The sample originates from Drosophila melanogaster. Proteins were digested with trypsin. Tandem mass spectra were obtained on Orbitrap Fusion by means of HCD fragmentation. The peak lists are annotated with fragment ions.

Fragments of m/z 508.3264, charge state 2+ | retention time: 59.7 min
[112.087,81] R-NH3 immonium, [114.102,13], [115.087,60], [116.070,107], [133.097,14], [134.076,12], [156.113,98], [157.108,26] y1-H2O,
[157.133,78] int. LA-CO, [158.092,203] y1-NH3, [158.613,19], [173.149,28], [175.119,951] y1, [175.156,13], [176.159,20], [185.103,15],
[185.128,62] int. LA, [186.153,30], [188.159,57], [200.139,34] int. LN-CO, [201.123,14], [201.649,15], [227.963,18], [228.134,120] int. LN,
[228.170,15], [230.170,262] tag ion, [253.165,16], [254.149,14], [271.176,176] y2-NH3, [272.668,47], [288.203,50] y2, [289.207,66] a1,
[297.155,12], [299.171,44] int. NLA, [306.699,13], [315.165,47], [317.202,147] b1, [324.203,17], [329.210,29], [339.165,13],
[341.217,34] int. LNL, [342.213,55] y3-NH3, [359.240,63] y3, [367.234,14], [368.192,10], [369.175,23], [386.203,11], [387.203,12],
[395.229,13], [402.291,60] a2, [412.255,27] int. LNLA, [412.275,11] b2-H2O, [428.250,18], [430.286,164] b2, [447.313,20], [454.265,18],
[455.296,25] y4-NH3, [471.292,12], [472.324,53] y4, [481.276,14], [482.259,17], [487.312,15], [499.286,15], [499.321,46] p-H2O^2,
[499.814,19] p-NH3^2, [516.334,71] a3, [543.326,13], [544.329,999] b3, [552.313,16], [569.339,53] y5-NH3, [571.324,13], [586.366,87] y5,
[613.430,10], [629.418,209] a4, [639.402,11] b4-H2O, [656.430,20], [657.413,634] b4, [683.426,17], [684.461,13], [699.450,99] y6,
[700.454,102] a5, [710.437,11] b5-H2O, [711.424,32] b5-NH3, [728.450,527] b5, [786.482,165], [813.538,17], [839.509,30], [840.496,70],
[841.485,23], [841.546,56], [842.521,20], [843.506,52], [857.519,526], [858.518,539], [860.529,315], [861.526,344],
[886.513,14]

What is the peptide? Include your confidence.
[TMT6plex]-SLNLALR (0.99)

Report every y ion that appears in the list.
y1, y2, y3, y4, y5 and y6.

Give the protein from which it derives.
Probable isocitrate dehydrogenase [NAD] subunit alpha, mitochondrial (Idh3a, Q9VWH4), residues 125 to 131.